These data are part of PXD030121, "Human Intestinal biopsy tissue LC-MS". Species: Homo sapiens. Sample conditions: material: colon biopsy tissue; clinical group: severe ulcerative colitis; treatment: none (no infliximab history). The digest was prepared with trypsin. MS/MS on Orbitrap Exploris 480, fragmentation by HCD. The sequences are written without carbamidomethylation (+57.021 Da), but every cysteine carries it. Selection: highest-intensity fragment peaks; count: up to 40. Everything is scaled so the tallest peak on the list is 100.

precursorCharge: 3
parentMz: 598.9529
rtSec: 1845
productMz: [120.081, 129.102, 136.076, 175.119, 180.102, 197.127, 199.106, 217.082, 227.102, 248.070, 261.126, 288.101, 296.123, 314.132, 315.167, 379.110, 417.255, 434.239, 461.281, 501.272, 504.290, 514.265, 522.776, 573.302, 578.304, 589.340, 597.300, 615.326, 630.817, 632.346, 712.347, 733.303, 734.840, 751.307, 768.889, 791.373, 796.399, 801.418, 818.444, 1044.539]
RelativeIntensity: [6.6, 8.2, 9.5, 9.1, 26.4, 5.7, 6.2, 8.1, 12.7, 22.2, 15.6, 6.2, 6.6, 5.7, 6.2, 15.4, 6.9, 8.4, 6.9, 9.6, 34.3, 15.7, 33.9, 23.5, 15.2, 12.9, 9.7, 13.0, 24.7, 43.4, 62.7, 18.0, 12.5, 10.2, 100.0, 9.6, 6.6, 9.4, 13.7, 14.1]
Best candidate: SCMLTGTPESVQSAK[Carbamyl]R
Confidence: very likely, 90%
Precursor mass error: -1.8 ppm
Explained intensity: 48%
Backbone bonds with an ion: 9 of 15
Protein's organism: Homo sapiens
Observed mass: 1793.837 Da
Residues whose order the peaks leave open: S1-C2, L4-G6, P8-E9, S10-V11, A14-K15
Peak labels: 175.12 = y1, 417.26 = y3, 504.29 = y4, 632.35 = y5, 818.44 = y7, 1044.54 = y9, 522.78 = y9++, 573.30 = y10++, 248.07 = b2, 379.11 = b3, 751.31 = b7, 615.33 = y5-NH3, 801.42 = y7-NH3, 514.27 = y9-NH3++, 733.30 = b7-H2O, 199.11 = TP internal, 217.08 = ES internal, 227.10 = PE internal, 296.12 = PES-H2O internal, 314.13 = PES internal, 315.17 = SVQ internal